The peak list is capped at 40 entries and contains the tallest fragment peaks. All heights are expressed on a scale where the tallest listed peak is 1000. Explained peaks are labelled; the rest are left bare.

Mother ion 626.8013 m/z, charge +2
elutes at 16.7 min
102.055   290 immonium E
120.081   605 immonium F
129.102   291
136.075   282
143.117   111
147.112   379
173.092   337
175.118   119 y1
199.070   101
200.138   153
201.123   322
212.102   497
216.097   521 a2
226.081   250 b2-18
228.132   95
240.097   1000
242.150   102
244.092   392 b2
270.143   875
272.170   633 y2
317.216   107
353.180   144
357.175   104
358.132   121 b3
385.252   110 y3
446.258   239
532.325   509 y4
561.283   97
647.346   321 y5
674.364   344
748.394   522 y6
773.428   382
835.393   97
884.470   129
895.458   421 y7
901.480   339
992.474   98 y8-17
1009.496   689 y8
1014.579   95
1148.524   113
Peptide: NENFTDFIPR (confident, 99%)
Molecular formula: C56H81N15O18
Theoretical neutral mass: 1251.5884 Da
Backbone bonds with an ion: 8 of 9
Protein: UPF0652 protein (DDB_G0293552, Q54BM8)

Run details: Organisms in this study: Dictyostelium discoideum and Salmonella enterica subsp. enterica serovar Typhimurium str. 14028S. The sample: fraction: gel slice 4. Proteins were subjected to digestion with trypsin. Instrument and fragmentation method: Q Exactive, HCD.